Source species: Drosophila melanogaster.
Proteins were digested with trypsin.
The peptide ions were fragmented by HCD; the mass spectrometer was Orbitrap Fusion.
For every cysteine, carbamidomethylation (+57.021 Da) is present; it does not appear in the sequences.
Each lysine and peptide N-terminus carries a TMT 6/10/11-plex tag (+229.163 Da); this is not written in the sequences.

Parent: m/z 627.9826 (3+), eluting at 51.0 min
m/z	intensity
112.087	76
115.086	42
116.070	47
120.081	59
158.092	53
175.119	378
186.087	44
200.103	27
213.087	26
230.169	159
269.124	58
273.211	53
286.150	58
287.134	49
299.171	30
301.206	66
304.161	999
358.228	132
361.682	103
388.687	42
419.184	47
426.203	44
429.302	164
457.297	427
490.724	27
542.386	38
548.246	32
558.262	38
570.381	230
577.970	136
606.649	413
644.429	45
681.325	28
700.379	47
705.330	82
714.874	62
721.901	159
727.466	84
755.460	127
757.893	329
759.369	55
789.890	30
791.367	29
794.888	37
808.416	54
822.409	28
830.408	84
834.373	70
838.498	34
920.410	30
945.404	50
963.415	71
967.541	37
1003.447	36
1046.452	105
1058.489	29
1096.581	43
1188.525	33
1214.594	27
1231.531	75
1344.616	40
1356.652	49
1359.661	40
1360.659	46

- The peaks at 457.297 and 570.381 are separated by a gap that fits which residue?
  Subtraction gives 113.084, which matches the residue mass of leucine or isoleucine (L/I) (113.084).

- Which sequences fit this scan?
  1) AGVLGQM[Oxidation]EEFRDER	0.99

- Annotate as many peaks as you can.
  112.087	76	Imm-R-NH3
115.086	42	n/a
116.070	47	n/a
120.081	59	Imm-F
158.092	53	y1-NH3
175.119	378	y1
186.087	44	GQ internal
200.103	27	n/a
213.087	26	n/a
230.169	159	cleaved tag
269.124	58	n/a
273.211	53	a1
286.150	58	y2-H2O
287.134	49	y2-NH3
299.171	30	LGQ internal
301.206	66	b1
304.161	999	y2
358.228	132	b2
361.682	103	y5^2
388.687	42	n/a
419.184	47	y3
426.203	44	y6^2
429.302	164	a3
457.297	427	b3
490.724	27	y7^2
542.386	38	a4
548.246	32	EFRD internal
558.262	38	y4-NH3
570.381	230	b4
577.970	136	n/a
606.649	413	precursor-CH4SO^3
644.429	45	n/a
681.325	28	n/a
700.379	47	n/a
705.330	82	y5-NH3
714.874	62	n/a
721.901	159	n/a
727.466	84	a6
755.460	127	b6
757.893	329	n/a
759.369	55	y13-CH4SO^2
789.890	30	b12^2
791.367	29	y13^2
794.888	37	n/a
808.416	54	n/a
822.409	28	n/a
830.408	84	n/a
834.373	70	y6-NH3
838.498	34	b7-CH4SO
920.410	30	n/a
945.404	50	n/a
963.415	71	y7-NH3
967.541	37	b8-CH4SO
1003.447	36	n/a
1046.452	105	n/a
1058.489	29	n/a
1096.581	43	b9-CH4SO
1188.525	33	n/a
1214.594	27	n/a
1231.531	75	n/a
1344.616	40	n/a
1356.652	49	n/a
1359.661	40	n/a
1360.659	46	n/a

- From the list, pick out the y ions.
  y1, y2, y3, y5, y6, y7 and y13.

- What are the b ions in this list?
  b1, b2, b3, b4, b6 and b12.

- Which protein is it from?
  Myosin heavy chain, muscle (Mhc, P05661), residues 766 to 779; number of other genes with the same peptide: 2.